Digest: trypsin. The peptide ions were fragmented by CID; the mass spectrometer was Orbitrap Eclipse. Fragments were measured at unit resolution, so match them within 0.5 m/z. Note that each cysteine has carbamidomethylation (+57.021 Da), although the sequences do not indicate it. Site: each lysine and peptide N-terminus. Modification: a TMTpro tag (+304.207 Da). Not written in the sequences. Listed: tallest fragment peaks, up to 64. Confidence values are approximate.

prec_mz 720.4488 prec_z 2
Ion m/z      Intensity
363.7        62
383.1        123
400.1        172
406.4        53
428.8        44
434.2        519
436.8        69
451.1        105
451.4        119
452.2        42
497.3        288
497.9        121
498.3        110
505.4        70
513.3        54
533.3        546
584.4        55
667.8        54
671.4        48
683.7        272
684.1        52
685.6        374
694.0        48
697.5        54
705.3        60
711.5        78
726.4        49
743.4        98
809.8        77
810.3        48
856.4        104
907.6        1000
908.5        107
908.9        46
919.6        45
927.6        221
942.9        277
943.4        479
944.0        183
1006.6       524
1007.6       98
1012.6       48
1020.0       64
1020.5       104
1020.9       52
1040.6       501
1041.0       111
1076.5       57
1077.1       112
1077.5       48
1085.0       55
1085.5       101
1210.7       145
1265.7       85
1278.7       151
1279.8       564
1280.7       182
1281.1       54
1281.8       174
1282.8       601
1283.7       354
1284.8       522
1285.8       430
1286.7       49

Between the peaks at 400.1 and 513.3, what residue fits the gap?
Peak-to-peak difference 113.2; matches leucine or isoleucine (L/I), residue mass 113.1.

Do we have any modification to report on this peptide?
The answer is no.

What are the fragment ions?
400.1 y3 +PQR, 513.3 y4 +I, 584.4 y5 +A, 697.5 y6 +L, 907.6 y8 +PL, 1006.6 y9 +V, 434.2 b1 +E, 533.3 b2 +V, 743.4 b4 +PL, 856.4 b5 +L, 927.6 b6 +A, 1040.6 b7 +I, 1265.7 b9 +PQ, 383.1 y3-NH3, 726.4 b4-NH3, 505.4 a2, 1012.6 a7, 711.5 prec-H2O 2+, 908.5 y8 M+1, 1007.6 y9 M+1

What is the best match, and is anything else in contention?
EVPLLAIPQR
Posterior probability: 99%

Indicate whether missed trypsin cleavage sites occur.
None present.